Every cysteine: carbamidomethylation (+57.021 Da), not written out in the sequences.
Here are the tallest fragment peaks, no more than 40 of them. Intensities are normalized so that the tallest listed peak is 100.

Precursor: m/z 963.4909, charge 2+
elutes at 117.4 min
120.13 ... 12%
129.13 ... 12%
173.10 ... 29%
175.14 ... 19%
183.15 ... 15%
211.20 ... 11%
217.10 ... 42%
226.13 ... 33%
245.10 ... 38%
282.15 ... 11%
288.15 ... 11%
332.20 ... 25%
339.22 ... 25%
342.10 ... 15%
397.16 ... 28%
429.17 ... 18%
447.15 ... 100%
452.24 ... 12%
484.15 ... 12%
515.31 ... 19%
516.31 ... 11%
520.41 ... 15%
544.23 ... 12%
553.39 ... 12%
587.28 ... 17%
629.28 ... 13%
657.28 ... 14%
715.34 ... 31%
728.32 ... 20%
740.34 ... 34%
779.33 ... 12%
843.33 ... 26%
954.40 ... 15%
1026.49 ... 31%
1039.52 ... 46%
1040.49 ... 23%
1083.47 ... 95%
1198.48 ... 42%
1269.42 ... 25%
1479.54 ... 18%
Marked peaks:
- 120.13: Imm-F
- 175.14: y_1
- 217.10: a_2
- 245.10: b_2
- 288.15: y_2
- 332.20: b_3
- 429.17: b_4-H2O
- 447.15: b_4
- 544.23: b_5
- 587.28: y_5
- 629.28: a_6
- 657.28: b_6
- 715.34: y_6
- 728.32: b_7
- 740.34: y_14++
- 843.33: b_8
- 954.40: precursor-H2O++
- 1026.49: y_9
- 1083.47: y_10
- 1198.48: y_11
Best hit: PFSDPLADGPTIQNANLR
Estimated probability: 0.99
Molecular formula: C84H132N24O28; Bonds covered: 12 of 17; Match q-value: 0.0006; Precursor neutral mass: 1924.967 Da; Specificity: one end was not made by the enzyme; Residues the ladder does not order: P1-F2, P10-I12, N14-N16

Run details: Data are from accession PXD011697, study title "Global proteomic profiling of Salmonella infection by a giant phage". Sampled organism(s): Salmonella phage SPN3US. Proteins were proteolysed with trypsin. The peptides were measured on Orbitrap Fusion Lumos. Fragment masses are of low resolution, good to about 0.5 m/z.